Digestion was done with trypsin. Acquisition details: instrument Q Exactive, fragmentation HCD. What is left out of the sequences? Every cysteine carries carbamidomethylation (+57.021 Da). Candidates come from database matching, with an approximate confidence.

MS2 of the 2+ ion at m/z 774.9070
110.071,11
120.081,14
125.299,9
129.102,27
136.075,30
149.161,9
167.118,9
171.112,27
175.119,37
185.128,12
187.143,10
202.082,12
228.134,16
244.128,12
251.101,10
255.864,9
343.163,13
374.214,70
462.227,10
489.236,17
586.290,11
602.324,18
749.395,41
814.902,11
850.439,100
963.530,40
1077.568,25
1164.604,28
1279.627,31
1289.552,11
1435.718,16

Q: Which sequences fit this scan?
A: IGVDSNLTFLDAQR
Probability: 0.99

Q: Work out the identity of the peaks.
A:
850.439 y7
374.214 y3
749.395 y6
963.530 y8
175.119 y1
1279.627 y11
1164.604 y10
171.112 b2
1077.568 y9
602.324 y5
489.236 y4
228.134 int NL
1435.718 y13
120.081 imm. F
202.082 int SN
586.290 b6

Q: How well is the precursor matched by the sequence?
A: The expected m/z is 774.9045, making the error +3.3 ppm.

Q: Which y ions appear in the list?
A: y1, y3, y4, y5, y6, y7, y8, y9, y10, y11 and y13.

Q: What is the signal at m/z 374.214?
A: For m/z 374.214, the assignment is y3: the last 3 residues (AQR), charge 1+.

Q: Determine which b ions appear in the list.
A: b2 and b6.